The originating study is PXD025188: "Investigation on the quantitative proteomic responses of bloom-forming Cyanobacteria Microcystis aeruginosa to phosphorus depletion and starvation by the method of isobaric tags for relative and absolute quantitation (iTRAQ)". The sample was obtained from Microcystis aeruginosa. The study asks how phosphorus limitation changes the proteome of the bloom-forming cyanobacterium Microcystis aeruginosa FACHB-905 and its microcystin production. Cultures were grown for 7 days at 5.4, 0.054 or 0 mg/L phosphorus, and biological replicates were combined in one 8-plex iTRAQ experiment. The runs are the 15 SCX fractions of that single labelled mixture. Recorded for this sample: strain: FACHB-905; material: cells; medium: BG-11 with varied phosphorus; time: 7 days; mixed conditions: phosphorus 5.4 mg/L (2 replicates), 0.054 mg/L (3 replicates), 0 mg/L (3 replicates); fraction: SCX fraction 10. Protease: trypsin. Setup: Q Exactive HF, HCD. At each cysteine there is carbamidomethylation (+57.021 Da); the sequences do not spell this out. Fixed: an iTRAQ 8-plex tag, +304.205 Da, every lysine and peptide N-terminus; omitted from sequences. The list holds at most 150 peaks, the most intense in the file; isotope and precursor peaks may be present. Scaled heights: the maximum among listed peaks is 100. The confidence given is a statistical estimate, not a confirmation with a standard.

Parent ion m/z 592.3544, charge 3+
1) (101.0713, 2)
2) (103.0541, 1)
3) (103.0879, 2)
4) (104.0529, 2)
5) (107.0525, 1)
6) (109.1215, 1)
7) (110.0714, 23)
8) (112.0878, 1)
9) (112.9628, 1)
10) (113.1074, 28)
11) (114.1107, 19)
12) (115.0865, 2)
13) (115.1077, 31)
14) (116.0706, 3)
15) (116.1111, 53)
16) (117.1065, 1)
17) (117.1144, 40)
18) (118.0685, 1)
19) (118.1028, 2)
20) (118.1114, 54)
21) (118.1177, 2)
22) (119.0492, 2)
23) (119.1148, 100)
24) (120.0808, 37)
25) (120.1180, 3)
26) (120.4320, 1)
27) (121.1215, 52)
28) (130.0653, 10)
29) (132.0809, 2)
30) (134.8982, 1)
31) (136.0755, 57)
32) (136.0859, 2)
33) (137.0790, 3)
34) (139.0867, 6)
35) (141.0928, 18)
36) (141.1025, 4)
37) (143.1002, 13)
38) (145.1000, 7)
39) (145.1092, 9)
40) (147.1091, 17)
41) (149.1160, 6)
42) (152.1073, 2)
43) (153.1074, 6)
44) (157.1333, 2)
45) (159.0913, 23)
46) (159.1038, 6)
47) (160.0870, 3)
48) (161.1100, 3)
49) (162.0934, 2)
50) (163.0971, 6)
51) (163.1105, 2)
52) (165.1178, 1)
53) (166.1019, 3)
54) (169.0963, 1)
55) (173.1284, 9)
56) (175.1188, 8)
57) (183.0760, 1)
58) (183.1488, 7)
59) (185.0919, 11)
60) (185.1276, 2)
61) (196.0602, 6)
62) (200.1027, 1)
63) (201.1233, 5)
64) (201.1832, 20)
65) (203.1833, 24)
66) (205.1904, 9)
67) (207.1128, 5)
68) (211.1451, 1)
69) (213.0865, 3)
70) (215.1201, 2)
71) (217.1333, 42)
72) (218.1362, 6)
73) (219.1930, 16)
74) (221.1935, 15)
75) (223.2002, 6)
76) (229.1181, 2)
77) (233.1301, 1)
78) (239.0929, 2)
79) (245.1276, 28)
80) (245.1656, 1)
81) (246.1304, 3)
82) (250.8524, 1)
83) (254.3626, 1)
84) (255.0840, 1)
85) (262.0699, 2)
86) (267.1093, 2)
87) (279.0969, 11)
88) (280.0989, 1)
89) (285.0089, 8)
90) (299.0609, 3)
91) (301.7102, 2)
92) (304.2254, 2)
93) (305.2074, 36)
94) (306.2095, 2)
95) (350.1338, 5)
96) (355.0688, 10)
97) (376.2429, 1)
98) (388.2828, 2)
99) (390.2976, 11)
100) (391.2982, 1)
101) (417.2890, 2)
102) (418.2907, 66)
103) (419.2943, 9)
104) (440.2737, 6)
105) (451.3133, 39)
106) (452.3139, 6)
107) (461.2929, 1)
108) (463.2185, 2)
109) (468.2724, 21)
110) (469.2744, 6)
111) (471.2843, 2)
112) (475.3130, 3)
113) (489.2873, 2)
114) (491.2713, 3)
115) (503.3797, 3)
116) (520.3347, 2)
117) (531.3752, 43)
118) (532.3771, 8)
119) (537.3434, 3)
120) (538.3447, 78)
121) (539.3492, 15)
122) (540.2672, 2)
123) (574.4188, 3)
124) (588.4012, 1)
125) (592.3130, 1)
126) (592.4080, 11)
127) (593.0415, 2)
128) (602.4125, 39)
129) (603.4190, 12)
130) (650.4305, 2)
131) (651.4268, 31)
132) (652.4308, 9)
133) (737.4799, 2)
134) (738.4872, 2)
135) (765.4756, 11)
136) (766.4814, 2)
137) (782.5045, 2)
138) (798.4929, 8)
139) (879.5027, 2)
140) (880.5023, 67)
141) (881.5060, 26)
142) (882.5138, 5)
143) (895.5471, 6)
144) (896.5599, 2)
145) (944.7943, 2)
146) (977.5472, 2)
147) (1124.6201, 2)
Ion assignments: 113.1074 is tag reporter, 114.1107 is tag reporter, 115.1077 is tag reporter, 116.1111 is tag reporter, 117.1065 is tag reporter, 117.1144 is tag reporter, 118.1028 is tag reporter, 118.1114 is tag reporter, 118.1177 is tag reporter, 119.1148 is tag reporter, 120.1180 is tag reporter, 121.1215 is tag reporter, 136.0755 is imm. Y, 137.0790 is imm. Y M+1, 157.1333 is int(LA-CO), 173.1284 is int(IS-CO), 185.0919 is int(DP-CO), 185.1276 is int(LA), 201.1233 is int(IS), 213.0865 is int(DP), 217.1333 is int(PF-CO), 218.1362 is int(PF-CO) M+1, 245.1276 is int(PF), 246.1304 is int(PF) M+1, 279.0969 is int(YD), 280.0989 is int(YD) M+1, 305.2074 is intact tag, 306.2095 is intact tag M+1, 350.1338 is int(AYD), 390.2976 is a1, 391.2982 is a1 M+1, 418.2907 is b1, 419.2943 is b1 M+1, 451.3133 is y1, 452.3139 is y1 M+1, 503.3797 is a2, 520.3347 is y2-H2O, 531.3752 is b2, 532.3771 is b2 M+1, 538.3447 is y2, 539.3492 is y2 M+1, 574.4188 is a3, 602.4125 is b3, 603.4190 is b3 M+1, 651.4268 is y3, 652.4308 is y3 M+1, 737.4799 is a4, 738.4872 is a4 M+1, 765.4756 is b4, 766.4814 is b4 M+1, 798.4929 is y4, 880.5023 is b5, 881.5060 is b5 M+1, 882.5138 is b5 M+2, 895.5471 is y5, 977.5472 is b6, 1124.6201 is b7
ID: ILAYDPFISK [99%]
PTMs: only the fixed ones
Matched intensity: 70%
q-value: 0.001
Protein match: D-3-phosphoglycerate dehydrogenase (serA, B0JX04)
Neutral mass: 1774.041 Da